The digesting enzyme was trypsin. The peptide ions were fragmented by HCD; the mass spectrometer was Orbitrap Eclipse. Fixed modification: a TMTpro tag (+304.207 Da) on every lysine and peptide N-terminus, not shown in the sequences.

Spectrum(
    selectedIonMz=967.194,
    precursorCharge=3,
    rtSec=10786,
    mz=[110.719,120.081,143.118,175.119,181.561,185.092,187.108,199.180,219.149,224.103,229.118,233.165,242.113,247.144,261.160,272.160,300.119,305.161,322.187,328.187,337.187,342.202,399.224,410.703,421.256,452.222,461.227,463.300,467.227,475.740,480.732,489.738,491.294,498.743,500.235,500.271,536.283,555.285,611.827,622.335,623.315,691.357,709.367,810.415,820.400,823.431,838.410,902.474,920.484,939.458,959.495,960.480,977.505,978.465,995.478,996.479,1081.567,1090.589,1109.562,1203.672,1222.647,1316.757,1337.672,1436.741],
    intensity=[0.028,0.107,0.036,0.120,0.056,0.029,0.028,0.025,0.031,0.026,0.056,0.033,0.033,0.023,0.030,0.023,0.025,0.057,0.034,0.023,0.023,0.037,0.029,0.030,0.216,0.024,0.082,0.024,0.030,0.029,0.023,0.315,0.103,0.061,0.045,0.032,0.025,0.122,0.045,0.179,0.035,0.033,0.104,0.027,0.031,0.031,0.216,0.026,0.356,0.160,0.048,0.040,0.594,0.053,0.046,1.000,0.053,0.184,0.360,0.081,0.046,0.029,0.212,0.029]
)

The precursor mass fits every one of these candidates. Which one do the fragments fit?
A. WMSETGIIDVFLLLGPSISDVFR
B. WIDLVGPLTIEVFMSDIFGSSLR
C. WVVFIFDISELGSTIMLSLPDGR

Answer: A

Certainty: near certain
Peak labels: y1 +R = 175.119 | y2 +F = 322.187 | y3 +V = 421.256 | y4 +D = 536.283 | y5 +S = 623.315 | y7 +SI = 823.431 | y8 +P = 920.484 | y9 +G = 977.505 | y10 +L = 1090.589 | y11 +L = 1203.672 | y12 +L = 1316.757 | b1 +W = 491.294 | b2 +M = 622.335 | b3 +S = 709.367 | b4 +E = 838.410 | b5 +T = 939.458 | b6 +G = 996.479 | b7 +I = 1109.562 | b8 +I = 1222.647 | b9 +D = 1337.672 | b10 +V = 1436.741 | y2-NH3 = 305.161 | y8-H2O = 902.474 | y9-H2O = 959.495 | y9-NH3 = 960.480 | b3-H2O = 691.357 | b4-H2O = 820.400 | b6-H2O = 978.465 | a1 = 463.300 | a4 = 810.415 | a7 = 1081.567 | internal PS = 185.092 | internal VF-CO = 219.149 | internal GPS-H2O = 224.103 | internal ID = 229.118 | internal FL-CO = 233.165 | internal GPS = 242.113 | internal VF = 247.144 | internal FL = 261.160 | internal TGI = 272.160 | internal IDV = 328.187 | internal IID = 342.202 | internal GIID = 399.224 | internal PSISD = 500.235 | imm(F) = 120.081